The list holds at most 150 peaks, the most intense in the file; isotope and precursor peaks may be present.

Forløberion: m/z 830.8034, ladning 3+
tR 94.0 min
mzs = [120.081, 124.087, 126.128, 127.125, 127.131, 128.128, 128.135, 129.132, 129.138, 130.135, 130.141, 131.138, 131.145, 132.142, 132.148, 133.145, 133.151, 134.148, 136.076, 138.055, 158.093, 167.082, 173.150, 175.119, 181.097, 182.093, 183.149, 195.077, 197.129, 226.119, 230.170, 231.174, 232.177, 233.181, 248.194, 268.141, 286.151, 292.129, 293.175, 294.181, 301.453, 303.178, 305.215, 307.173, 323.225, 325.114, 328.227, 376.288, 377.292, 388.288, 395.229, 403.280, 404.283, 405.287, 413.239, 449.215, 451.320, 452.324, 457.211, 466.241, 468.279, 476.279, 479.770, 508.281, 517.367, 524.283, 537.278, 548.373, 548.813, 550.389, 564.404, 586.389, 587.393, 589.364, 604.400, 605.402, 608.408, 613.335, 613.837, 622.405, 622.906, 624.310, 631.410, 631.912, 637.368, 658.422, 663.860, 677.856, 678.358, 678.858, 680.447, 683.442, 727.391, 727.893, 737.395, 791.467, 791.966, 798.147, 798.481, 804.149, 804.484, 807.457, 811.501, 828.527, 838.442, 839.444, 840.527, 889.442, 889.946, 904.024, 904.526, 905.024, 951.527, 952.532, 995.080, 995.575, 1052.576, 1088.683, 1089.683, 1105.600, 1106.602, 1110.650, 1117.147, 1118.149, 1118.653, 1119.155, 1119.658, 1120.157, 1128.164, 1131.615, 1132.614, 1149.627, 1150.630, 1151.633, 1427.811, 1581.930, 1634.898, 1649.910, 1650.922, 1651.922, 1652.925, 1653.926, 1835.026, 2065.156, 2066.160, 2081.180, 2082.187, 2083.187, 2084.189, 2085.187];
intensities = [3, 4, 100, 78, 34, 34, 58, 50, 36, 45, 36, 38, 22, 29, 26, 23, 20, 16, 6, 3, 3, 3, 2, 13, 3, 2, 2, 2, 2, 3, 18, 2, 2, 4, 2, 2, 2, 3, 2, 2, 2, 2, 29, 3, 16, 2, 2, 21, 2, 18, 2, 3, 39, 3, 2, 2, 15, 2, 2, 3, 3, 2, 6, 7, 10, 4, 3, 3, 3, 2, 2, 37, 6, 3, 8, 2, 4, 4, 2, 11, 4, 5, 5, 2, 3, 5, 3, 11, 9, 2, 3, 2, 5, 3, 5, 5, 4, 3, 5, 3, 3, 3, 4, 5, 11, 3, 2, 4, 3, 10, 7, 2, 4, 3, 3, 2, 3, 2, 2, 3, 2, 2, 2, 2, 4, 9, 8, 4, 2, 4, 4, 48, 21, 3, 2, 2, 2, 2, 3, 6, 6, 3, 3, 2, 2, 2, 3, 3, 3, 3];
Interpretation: [+304.2071]-VLS[+79.9663]PQK[+304.2071]PTITLSAYQR (99%)
Formula: C97[13C]14H187N24[15N]4O33P
Theoretical neutral mass: 2489.3904 Da
Matched intensity: 76%
Bond coverage: 14 of 15
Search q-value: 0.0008
Precursor neutral mass: 2489.388 Da
Order taken from the database: P4-Q5
Marked peaks: 126.128 -> tag reporter, 127.125 -> tag reporter, 127.131 -> tag reporter, 128.128 -> tag reporter, 128.135 -> tag reporter, 129.132 -> tag reporter, 129.138 -> tag reporter, 130.135 -> tag reporter, 130.141 -> tag reporter, 131.138 -> tag reporter, 131.145 -> tag reporter, 132.142 -> tag reporter, 132.148 -> tag reporter, 133.145 -> tag reporter, 133.151 -> tag reporter, 134.148 -> tag reporter, 136.076 -> immonium Y, 158.093 -> y1-NH3, 175.119 -> y1, 226.119 -> int(PQ), 286.151 -> y2-NH3, 292.129 -> int(YQ), 303.178 -> y2, 305.215 -> cleaved tag, 376.288 -> a1, 377.292 -> a1 isotope, 404.283 -> b1, 405.287 -> b1 isotope, 413.239 -> int(PTIT), 449.215 -> y3-NH3, 466.241 -> y3, 517.367 -> b2, 537.278 -> y4, 586.389 -> b3-H3PO4, 587.393 -> b3-H3PO4 isotope, 622.405 -> b6-H3PO4++, 622.906 -> b6-H3PO4++ isotope, 624.310 -> y5, 631.410 -> int(K[+304.2071]PT), 658.422 -> int(PQK[+304.2071]), 683.442 -> b4-H3PO4, 737.395 -> y6, 791.467 -> y11++, 791.966 -> y11++ isotope, 798.147 -> precursor-H3PO4+++, 798.481 -> precursor-H3PO4+++ isotope, 811.501 -> b5-H3PO4, 828.527 -> b10-H3PO4++, 838.442 -> y7, 839.444 -> y7 isotope, 904.024 -> y13++, 904.526 -> y13++ isotope, 905.024 -> y13++ 2nd isotope, 951.527 -> y8, 952.532 -> y8 isotope, 995.080 -> y15-H3PO4++, 995.575 -> y15-H3PO4++ isotope, 1052.576 -> y9, 1131.615 -> y10-H2O, 1132.614 -> y10-H2O isotope, 1149.627 -> y10, 1150.630 -> y10 isotope, 1151.633 -> y10 2nd isotope, 1581.930 -> y11

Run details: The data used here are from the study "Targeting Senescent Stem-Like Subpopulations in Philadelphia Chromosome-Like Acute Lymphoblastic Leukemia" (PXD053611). The sample analysed here came from Mus musculus. The sample: run type: fraction series; material: leukemia cells from xenograft; health: CRLF2-rearranged Ph-like B-cell acute lymphoblastic leukemia; treatment: ruxolitinib in vivo; extract: TiO2 phosphopeptide enrichment; mixed channels: ruxolitinib 0, 3, 7, 28, 56 days in two xenograft models; fraction: 19. The protease used was trypsin. Instrument = Q Exactive HF; fragmentation = HCD.